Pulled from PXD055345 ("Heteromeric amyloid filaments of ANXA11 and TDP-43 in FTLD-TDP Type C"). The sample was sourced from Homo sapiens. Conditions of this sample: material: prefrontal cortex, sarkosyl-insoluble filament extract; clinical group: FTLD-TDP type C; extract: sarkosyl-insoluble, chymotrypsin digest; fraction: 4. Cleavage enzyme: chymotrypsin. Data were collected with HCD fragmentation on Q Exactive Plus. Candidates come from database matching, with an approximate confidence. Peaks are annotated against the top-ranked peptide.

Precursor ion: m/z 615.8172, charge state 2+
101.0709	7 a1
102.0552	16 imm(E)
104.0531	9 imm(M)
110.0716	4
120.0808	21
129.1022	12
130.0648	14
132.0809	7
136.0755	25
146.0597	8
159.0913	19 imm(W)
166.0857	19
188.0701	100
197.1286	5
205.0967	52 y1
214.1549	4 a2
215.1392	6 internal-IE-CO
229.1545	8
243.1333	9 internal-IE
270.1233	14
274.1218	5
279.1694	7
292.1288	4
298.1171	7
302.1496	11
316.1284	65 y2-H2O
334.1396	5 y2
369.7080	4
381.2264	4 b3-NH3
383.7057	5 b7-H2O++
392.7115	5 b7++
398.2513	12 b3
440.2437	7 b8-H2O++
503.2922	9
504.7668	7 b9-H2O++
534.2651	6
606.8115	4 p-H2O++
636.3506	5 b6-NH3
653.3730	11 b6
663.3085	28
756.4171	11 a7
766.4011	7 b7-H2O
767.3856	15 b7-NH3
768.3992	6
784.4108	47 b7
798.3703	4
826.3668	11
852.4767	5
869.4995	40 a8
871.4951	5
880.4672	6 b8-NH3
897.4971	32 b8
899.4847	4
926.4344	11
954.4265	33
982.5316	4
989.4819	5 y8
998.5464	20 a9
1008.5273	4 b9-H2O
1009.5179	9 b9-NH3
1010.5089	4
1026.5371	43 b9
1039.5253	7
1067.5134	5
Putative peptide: QLRPGTMIEW
Probability: 0.99
Mods: none
Theoretical neutral mass: 1229.6227 Da
Mass error: -2.3 ppm
Cleavages seen: 6 of 9
Protein match: Protein NipSnap homolog 2 (NIPSNAP2, O75323)
Protein positions: 193-202